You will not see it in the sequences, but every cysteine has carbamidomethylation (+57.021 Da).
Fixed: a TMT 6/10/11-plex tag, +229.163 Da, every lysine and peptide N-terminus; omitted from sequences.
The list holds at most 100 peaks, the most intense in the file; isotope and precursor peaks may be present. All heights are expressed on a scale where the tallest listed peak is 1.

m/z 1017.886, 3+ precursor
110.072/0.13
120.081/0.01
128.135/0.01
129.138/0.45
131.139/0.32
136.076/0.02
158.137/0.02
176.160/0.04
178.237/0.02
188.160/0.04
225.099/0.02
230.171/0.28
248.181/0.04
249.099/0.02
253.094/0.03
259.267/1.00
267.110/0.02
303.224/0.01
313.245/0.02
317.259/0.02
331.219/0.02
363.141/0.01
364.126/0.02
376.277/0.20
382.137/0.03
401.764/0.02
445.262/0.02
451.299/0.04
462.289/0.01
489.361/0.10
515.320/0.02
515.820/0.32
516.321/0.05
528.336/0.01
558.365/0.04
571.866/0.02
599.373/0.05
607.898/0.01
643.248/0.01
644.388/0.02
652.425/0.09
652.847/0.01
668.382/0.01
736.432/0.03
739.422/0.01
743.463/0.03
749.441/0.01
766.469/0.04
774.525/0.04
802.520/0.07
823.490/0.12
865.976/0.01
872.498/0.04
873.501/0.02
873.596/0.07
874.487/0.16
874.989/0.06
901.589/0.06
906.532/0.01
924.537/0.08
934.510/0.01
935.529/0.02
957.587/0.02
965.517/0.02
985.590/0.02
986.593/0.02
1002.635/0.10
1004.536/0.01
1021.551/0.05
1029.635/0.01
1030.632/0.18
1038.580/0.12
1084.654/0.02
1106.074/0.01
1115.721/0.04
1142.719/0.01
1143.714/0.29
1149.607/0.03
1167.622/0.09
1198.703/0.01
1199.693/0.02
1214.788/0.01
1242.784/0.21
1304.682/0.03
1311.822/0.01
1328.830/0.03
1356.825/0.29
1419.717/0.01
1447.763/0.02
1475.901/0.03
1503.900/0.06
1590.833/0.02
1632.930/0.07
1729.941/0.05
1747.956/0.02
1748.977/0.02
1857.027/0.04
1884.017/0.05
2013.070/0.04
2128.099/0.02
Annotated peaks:
y1 +K	376.277
y2 +L	489.361
y3 +Y	652.425
y4 +N	766.469
y5 +G	823.490
y6 +T	924.537
y7 +N	1038.580
y8 +E	1167.622
y9 +H	1304.682
y9++	652.847
y10 +D	1419.717
b1 +T	331.219
b2 +N	445.262
b3 +K	802.520
b3++	401.764
b4 +V	901.589
b4++	451.299
b5 +E	1030.632
b5++	515.820
b6 +I	1143.714
b7 +V	1242.784
b8 +N	1356.825
b9 +F	1503.900
b10 +E	1632.930
b11 +D	1747.956
b11++	874.487
b14 +HEN	2128.099
y4-NH3	749.441
y6-H2O	906.532
y7-NH3	1021.551
y8-H2O	1149.607
b11-NH3++	865.976
b12-NH3++	934.510
b15-H2O++	1106.074
a1	303.224
a3	774.525
a4	873.596
a5	1002.635
a6	1115.721
a7	1214.788
a8	1328.830
a9	1475.901
internal DH-CO	225.099
internal HE-H2O	249.099
internal DH	253.094
internal HE	267.110
internal EDH-H2O	364.126
internal EDH	382.137
imm. H	110.072
imm. F	120.081
imm. Y	136.076
tag ion	230.171
reporter	128.135
reporter	129.138
reporter	131.139
b5++ isotope	516.321
b11++ isotope	874.989
Best hit: TNKVEIVNFEDHENTGNYLK (prob. 0.99)
Calculated monoisotopic mass: 3050.6281 Da
Share of listed intensity explained: 71%
Bond coverage: 19 of 19
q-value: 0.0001
Taxon: Bacillus subtilis
Order not fixed by the main ion series: none

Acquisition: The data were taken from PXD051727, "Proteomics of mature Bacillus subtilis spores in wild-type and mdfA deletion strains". The sample under study is from Bacillus subtilis PY79. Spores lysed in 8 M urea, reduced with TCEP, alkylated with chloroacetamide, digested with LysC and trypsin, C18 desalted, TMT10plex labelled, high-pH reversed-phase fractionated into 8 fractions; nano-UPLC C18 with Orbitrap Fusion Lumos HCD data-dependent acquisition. Conditions of this sample: strain: PY79; material: mature spores; extract: high pH reversed-phase peptide fraction; fraction: 4. Proteins were cut into peptides with trypsin.